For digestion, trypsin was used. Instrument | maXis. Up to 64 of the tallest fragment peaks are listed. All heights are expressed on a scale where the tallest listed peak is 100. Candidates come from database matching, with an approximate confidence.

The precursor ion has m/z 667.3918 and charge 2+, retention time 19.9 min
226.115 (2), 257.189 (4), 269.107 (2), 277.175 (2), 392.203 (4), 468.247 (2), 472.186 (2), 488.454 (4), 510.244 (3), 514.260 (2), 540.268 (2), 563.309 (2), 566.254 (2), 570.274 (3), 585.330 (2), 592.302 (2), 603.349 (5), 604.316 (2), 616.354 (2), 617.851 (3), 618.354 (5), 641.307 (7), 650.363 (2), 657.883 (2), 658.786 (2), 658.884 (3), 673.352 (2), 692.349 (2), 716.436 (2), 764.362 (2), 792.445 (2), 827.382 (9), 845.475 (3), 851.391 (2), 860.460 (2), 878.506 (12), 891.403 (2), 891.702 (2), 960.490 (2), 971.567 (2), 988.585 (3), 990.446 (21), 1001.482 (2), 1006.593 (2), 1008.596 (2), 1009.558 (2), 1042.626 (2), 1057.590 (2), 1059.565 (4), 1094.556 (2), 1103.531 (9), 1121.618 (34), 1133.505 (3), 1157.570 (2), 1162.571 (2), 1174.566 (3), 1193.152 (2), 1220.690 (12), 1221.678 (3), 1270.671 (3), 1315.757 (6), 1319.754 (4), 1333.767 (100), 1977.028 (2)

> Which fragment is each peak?
618.354 y5; 878.506 y7 +FL; 1006.593 y8 +K; 1121.618 y9 +D; 1220.690 y10 +V; 603.349 b5; 716.436 b6 +L; 845.475 b7 +E; 960.490 b8 +D; 1059.565 b9 +V; 988.585 y8-18; 585.330 b5-18; 658.884 parent-17^2+; 1333.767 parent

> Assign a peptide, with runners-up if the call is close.
LVDKFLEDVKK 99%

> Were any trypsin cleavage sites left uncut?
The peptide has 2, after K4 and K10.

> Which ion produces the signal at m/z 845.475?
That's b7 at m/z 845.475, in other words the first 7 residues (LVDKFLE), charge 1+.

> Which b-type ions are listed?
b5, b6, b7, b8 and b9.